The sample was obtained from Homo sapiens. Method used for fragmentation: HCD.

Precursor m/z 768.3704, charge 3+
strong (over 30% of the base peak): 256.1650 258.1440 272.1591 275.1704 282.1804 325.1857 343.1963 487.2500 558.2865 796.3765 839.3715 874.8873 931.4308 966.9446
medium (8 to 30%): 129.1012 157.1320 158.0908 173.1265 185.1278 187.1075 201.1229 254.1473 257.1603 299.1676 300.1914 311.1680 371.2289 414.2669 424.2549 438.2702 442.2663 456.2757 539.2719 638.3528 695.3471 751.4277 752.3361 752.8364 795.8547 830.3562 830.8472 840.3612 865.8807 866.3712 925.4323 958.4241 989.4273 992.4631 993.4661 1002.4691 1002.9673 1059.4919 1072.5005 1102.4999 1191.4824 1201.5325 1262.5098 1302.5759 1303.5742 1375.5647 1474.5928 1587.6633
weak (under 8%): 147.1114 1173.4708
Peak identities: y1-H2O+ (129.1012), y1+ (147.1114), LA-CO internal (157.1320), SL-CO internal (173.1265), LA internal (185.1278), b2+ (187.1075), SL internal (201.1229), SLA-H2O internal (254.1473), LAA internal (256.1650), y2-H2O+ (257.1603), y2-NH3+ (258.1440), SLA internal (272.1591), y2+ (275.1704), b3-H2O+ (282.1804), b3+ (300.1914), SLAA internal (343.1963), b4+ (371.2289), a5+ (414.2669), b5-H2O+ (424.2549), b5+ (442.2663), y4+ (487.2500), y5+ (558.2865), y6+ (695.3471), y13++ (752.3361), y13++ iso1 (752.8364), y14++ (795.8547), y15-H2O++ (830.3562), y15-NH3++ (830.8472), y15++ (839.3715), y16-H2O++ (865.8807), y16-NH3++ (866.3712), y16++ (874.8873), y8+ (925.4323), y17++ (931.4308), y18-NH3++ (958.4241), y18++ (966.9446), y19-H2O++ (993.4661), y19++ (1002.4691), y19++ iso1 (1002.9673), y9+ (1072.5005), y10+ (1201.5325), y11+ (1302.5759), y11+ iso1 (1303.5742)
Suggested sequence: VSLAAIASSSNTEFETHAPDQK, highly likely, 90%
Monoisotopic mass: 2302.1077 Da; Mass error: -8.0 ppm; Matched intensity: 79%; Protein match: Partitioning defective 6 homolog beta (PARD6B, Q9BYG5); Location: 340-361; Taxon: Homo sapiens; Order not shown by the fragments: V1-S2, S10-N11, E15-T16, P19-D20